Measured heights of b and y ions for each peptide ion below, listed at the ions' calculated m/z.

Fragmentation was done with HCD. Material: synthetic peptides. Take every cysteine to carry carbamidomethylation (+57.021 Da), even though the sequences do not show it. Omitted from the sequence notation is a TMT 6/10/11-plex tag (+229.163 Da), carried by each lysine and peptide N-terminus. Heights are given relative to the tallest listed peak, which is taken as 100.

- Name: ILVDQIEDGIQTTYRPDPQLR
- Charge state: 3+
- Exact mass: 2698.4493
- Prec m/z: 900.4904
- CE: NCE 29
                m/z  relative abundance          assignment
           1453.810                   1                 b11
           1325.751                   2                 b10
           1263.176                   4               b20++
           1212.667                   4                  b9
           1206.634                   2               b19++
           1179.108                   9               y20++
           1155.646                  14                  b8
           1122.566                   5               y19++
           1094.078                  87               b17++
           1073.032                   4               y18++
           1040.619                   3                  b7
           1015.519                   8               y17++
            988.039                   3               b15++
            911.576                   4                  b6
            830.426                   3               y14++
            798.492                   7                  b5
            772.913                  23               y13++
            725.394                   4                  y6
            670.434                  12                  b4
            555.407                   6                  b3
            513.314                 100                  y4
            456.338                   8                  b2
            343.254                  13                  b1
            288.203                   1                  y2
            175.119                   7                  y1
$$$$

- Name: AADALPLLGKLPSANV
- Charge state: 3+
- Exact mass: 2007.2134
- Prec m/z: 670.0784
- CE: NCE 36
                m/z  relative abundance          assignment
           1337.835                   2                 y11
           1240.783                   2                 y10
           1127.699                   9                  y9
           1014.615                  23                  y8
            994.613                   2                  b8
            957.593                   3                  y7
            889.053                   2               b14++
            881.529                  17                  b7
            853.534                   5               b13++
            768.445                   4                  b6
            761.492                  33               b11++
            704.950                  54               b10++
            671.393                 100                  b5
            669.421                  10               y11++
            600.335                   8                  y6
            564.353                   1                y9++
            558.308                  47                  b4
            487.251                  41                  y5
            390.198                   1                  y4
            372.244                   2                  b2
            303.166                   2                  y3
            301.207                   3                  b1
            232.129                   6                  y2
$$$$

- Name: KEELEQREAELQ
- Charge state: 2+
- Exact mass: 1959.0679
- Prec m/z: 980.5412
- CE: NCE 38
                m/z  relative abundance          assignment
           1373.654                  13                 y11
           1244.612                  10                 y10
           1215.698                   8                  b6
           1115.569                  16                  y9
           1087.640                  30                  b5
           1002.485                   4                  y8
            958.597                  22                  b4
            907.507                  31               b11++
            873.442                  45                  y7
            850.965                 100               b10++
            845.513                  23                  b3
            786.443                  11                b9++
            750.925                  15                b8++
            745.384                  10                  y6
            716.471                  22                  b2
            686.403                  17                b7++
            608.353                   9                b6++
            587.428                  30                  b1
            260.160                  10                  y2
            147.076                  26                  y1
$$$$

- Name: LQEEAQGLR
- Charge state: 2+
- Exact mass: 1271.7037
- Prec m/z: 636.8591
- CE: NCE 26
                m/z  relative abundance          assignment
           1098.599                  80                  b8
            985.515                  67                  b7
            930.464                 100                  y8
            928.494                  60                  b6
            802.405                  25                  y7
            800.435                  35                  b5
            729.398                  94                  b4
            673.363                  51                  y6
            600.355                  50                  b3
            544.320                  84                  y5
            473.283                   7                  y4
            471.313                  32                  b2
            345.224                  11                  y3
            343.254                  68                  b1
            175.119                  90                  y1
$$$$

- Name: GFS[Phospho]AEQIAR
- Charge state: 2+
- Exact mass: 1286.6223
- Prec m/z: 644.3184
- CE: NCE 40
                m/z  relative abundance          assignment
            929.397                   7                  b6
            801.338                  11                  b5
            687.378                  24                  y6
            616.341                   6                  y5
            487.299                  49                  y4
            434.260                  23                  b2
            359.240                  14                  y3
            287.192                  47                  b1
            246.156                  18                  y2
            175.119                 100                  y1
$$$$

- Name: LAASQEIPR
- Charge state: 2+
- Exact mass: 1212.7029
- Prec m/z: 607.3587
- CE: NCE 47
                m/z  relative abundance          assignment
            871.463                  10                  y8
            829.462                  23                  b6
            800.426                   5                  y7
            729.389                   4                  y6
            700.419                  31                  b5
            642.357                   3                  y5
            572.361                  30                  b4
            514.298                   4                  y4
            485.328                  49                  b3
            414.291                  52                  b2
            385.256                  31                  y3
            343.254                  53                  b1
            272.172                 100                  y2
            175.119                  84                  y1
$$$$

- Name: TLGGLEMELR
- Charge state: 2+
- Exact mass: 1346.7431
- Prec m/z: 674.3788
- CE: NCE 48
                m/z  relative abundance          assignment
           1060.555                   3                  b8
           1017.540                   6                  y9
            931.512                   8                  b7
            904.456                  11                  y8
            800.472                  47                  b6
            671.429                  37                  b5
            558.345                  62                  b4
            548.286                  18                  y4
            501.323                  15                  b3
            444.302                  17                  b2
            417.246                   7                  y3
            339.168                   3                y5++
            331.218                  47                  b1
            288.203                  73                  y2
            175.119                 100                  y1
$$$$

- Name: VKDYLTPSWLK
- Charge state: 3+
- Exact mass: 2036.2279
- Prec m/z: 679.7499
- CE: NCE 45
                m/z  relative abundance          assignment
           1178.719                   1                  b6
           1077.671                   3                  b5
            964.587                   6                  b4
            960.572                   2                  y6
            859.524                  13                  y5
            801.523                  19                  b3
            762.471                  11                  y4
            686.497                   3                  b2
            675.439                  10                  y3
            589.863                   3                b6++
            539.339                   8                b5++
            489.360                  23                  y2
            482.797                  21                b4++
            401.265                 100                b3++
            376.276                  35                  y1
            343.752                   3                b2++
            329.239                   8                  b1
$$$$

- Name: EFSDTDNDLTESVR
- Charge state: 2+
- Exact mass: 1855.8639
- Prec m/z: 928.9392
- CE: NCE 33
                m/z  relative abundance          assignment
           1498.666                  29                 y13
           1496.659                  14                 b11
           1351.597                  21                 y12
           1266.569                  14                  b9
           1153.485                  64                  b8
           1149.538                  71                 y10
           1038.458                  14                  b7
            933.464                  86                  y8
            924.415                  71                  b6
            809.388                  14                  b5
            708.340                  93                  b4
            704.394                  93                  y6
            593.313                  21                  b3
            591.310                  21                  y5
            506.281                  36                  b2
            361.219                  43                  y3
            359.213                 100                  b1
            274.187                   7                  y2
            175.119                  64                  y1
$$$$

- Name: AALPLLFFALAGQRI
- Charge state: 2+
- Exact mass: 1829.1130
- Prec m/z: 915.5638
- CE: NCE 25
                m/z  relative abundance          assignment
           1529.920                   2                 y14
           1458.883                   2                 y13
           1345.799                  22                 y12
           1286.807                   2                 b10
           1173.723                   2                  b9
           1135.662                   3                 y10
           1102.686                   2                  b8
           1022.578                   6                  y9
            955.618                   5                  b7
            875.510                   5                  y8
            850.016                   7               b14++
            808.549                   9                  b6
            729.945                   1               y13++
            728.441                   3                  y7
            695.465                   6                  b5
            673.403                   1               y12++
            657.404                   2                  y6
            582.381                   1                  b4
            544.320                   5                  y5
            485.328                 100                  b3
            473.283                   6                  y4
            372.244                  33                  b2
            301.207                  18                  b1
$$$$

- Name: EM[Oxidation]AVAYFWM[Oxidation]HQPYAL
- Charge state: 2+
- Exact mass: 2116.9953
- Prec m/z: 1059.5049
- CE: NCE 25
                m/z  relative abundance          assignment
           1655.755                   3                 b11
           1527.696                   5                 b10
           1390.637                   6                  b9
           1243.602                   4                  b8
           1061.487                   2                  y8
           1057.523                   7                  b7
            993.958                  25               b14++
            958.439                  15               b13++
            910.454                   5                  b6
            876.907                   3               b12++
            875.408                   2                  y7
            828.381                 100               b11++
            764.352                  18               b10++
            747.391                   3                  b5
            728.373                   5                  y6
            676.354                   5                  b4
            591.314                   6                  y5
            577.285                   2                  b3
            506.248                   1                  b2
            463.255                  18                  y4
            366.202                   1                  y3
            359.213                   2                  b1
            203.139                   1                  y2
$$$$

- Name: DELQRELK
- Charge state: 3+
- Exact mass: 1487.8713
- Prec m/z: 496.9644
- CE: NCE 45
                m/z  relative abundance          assignment
            715.382                  14                  b4
            618.402                  22                  y3
            587.324                  36                  b3
            572.848                  21                y7++
            557.309                   3                b7++
            508.327                  14                y6++
            500.767                  10                b6++
            489.360                  39                  y2
            474.240                 100                  b2
            451.785                   4                y5++
            436.245                  15                b5++
            387.755                   5                y4++
            376.276                  77                  y1
            345.197                  54                  b1
            245.184                   1                y2++
$$$$

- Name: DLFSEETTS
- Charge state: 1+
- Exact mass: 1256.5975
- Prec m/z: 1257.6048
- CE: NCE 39
                m/z  relative abundance          assignment
            950.467                   4                  b6
            821.424                   9                  b5
            692.382                  12                  b4
            605.350                  20                  b3
            458.281                  38                  b2
            345.197                 100                  b1
$$$$